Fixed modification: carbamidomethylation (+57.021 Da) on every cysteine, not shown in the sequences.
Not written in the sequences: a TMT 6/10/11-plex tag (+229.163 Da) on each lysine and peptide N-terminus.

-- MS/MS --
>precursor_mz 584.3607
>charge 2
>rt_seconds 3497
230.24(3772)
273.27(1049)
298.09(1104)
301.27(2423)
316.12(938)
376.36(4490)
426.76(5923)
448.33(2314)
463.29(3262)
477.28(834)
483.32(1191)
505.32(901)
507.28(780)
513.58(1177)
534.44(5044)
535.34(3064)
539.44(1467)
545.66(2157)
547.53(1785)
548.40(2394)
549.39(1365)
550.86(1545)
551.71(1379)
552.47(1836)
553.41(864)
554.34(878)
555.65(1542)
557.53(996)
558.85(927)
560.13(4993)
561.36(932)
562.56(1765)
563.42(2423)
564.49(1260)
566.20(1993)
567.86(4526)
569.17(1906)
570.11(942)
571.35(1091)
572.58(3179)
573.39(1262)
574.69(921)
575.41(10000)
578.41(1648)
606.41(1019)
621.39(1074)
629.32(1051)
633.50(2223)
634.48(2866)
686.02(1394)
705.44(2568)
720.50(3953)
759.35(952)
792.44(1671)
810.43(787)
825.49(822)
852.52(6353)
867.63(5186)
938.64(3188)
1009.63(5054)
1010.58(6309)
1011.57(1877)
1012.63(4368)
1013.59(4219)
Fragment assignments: 273.27 [a1+], 301.27 [b1+], 376.36 [y1+], 448.33 [b2+], 463.29 [y2+], 507.28 [a3+], 534.44 [y3+], 575.41 [precursor-H2O++], 606.41 [a4+], 633.50 [y4+], 634.48 [b4+], 705.44 [b5+], 720.50 [y5+], 792.44 [b6+], 867.63 [y6+]
Peptide matches: {"AFSVASK": "almost certain, 99%"}
PTMs: only the fixed ones; Chemical formula: C48[13C]8H92N10[15N]2O14; Calculated monoisotopic mass: 1166.7065 Da; Mass error: +0.3 ppm; Backbone bonds with an ion: 6 of 6; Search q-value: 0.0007; Source protein: Zinc finger protein 672 (ZNF672, Q499Z4); Location: 375-381; Species: Homo sapiens

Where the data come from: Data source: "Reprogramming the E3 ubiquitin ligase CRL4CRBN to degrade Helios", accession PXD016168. Sample source (organism): Homo sapiens. Peptides were produced with trypsin as the protease. Fragmentation was carried out by CID, with Orbitrap Fusion Lumos as the instrument. Low-resolution MS/MS; allow 0.5 m/z on fragment masses.